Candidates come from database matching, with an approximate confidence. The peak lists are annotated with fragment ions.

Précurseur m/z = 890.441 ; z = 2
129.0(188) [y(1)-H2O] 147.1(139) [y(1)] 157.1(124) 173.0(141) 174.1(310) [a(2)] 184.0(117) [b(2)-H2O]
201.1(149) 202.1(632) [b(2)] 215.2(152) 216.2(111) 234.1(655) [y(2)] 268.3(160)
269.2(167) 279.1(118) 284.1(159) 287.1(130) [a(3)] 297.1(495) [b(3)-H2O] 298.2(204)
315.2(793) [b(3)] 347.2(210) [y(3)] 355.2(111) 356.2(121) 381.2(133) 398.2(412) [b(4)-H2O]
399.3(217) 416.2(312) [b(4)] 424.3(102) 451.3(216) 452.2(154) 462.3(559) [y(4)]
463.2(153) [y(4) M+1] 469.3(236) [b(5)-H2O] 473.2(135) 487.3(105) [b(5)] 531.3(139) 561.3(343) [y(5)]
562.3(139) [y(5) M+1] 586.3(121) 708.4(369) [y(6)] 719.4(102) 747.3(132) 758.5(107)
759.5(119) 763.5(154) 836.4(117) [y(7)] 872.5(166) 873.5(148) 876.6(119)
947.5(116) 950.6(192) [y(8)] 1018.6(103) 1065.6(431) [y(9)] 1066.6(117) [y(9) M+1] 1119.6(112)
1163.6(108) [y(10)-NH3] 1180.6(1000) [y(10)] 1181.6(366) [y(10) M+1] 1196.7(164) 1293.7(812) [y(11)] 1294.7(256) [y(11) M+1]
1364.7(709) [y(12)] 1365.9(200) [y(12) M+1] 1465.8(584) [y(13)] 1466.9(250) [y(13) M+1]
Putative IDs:
#1 NSLTALDDNQFVDISK, probability 99%
Backbone bonds with an ion: 14 of 15
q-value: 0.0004
Protein: Catenin alpha-3 (Ctnna3, Q65CL1)
Taxon: Mus musculus

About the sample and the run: The sample was prepared from Mus musculus. The sample: strain: C57BL/6J; material: sciatic nerve myelin fraction (pooled nerves); extract: myelin isolated by sucrose gradient ultracentrifugation. The proteins had been digested by trypsin. The peptide ions were fragmented by HCD; the mass spectrometer was Orbitrap Fusion Lumos. MS2 resolution: low (0.5 m/z tolerance).